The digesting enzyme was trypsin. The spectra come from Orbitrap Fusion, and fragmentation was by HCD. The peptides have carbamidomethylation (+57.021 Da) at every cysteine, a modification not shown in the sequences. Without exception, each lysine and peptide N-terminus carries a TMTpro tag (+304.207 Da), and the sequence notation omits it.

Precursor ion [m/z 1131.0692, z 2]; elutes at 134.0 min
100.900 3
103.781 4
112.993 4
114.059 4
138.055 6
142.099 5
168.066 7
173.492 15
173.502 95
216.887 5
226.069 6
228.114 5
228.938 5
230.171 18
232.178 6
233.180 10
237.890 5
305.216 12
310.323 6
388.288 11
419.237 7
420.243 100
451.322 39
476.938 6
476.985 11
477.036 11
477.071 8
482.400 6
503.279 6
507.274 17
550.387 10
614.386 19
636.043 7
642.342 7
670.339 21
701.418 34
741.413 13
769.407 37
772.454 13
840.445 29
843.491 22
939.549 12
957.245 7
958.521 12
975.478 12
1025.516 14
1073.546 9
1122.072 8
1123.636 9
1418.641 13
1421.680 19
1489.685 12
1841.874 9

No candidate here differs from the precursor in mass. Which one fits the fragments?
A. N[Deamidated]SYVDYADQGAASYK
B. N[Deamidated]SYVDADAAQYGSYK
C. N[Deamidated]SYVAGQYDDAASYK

(C)

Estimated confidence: 0.99
Fragment ions: 305.216 [tag ion]; 420.243 [b_1]; 451.322 [y_1]; 507.274 [b_2]; 614.386 [y_2]; 642.342 [a_3]; 670.339 [b_3]; 701.418 [y_3]; 741.413 [a_4]; 769.407 [b_4]; 772.454 [y_4]; 840.445 [b_5]; 843.491 [y_5]; 958.521 [y_6]; 1025.516 [b_7]; 1073.546 [y_7]; 1122.072 [p-H2O²⁺]; 1418.641 [b_10]; 1421.680 [y_10]; 1489.685 [b_11]; 1841.874 [y_14]